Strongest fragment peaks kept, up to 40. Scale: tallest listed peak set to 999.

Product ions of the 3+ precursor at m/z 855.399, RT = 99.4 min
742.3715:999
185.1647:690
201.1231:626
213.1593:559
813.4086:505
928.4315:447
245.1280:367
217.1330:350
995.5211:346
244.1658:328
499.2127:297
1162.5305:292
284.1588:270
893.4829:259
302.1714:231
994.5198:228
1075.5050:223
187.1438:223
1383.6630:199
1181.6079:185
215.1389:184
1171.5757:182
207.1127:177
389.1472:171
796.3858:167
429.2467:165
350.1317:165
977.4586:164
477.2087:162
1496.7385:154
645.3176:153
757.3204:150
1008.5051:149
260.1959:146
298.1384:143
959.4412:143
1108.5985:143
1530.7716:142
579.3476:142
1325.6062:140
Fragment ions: y(2) (244.1658), y(4) (429.2467), y(6) (645.3176), y(7) (742.3715), y(8) (813.4086), y(9) (928.4315), y(10) (1075.5050), y(11) (1162.5305), y(12) (1325.6062), b(2) (201.1231), b(3) (302.1714), y(8)-NH3 (796.3858), b(3)-H2O (284.1588), b(10)-H2O (977.4586), TI-CO internal (187.1438), TI internal (215.1389), PF-CO internal (217.1330), PF internal (245.1280), SFD internal (350.1317), PSENA internal (499.2127), PFYSFD internal (757.3204)
Leading candidate: TVTIGGDSTYPFYSFDAPSENAPK
Assignment confidence: 90%
Formula: C116H166N26O40; Calculated monoisotopic mass: 2563.1755 Da; Backbone bonds with an ion: 11 of 23; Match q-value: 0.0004; Neutral mass: 2563.175 Da

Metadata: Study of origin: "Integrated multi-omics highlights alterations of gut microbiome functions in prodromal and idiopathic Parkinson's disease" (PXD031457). Recorded for this sample: organism: human gut metagenome; material: feces. Proteins were proteolysed with trypsin. Instrument used: Q Exactive HF.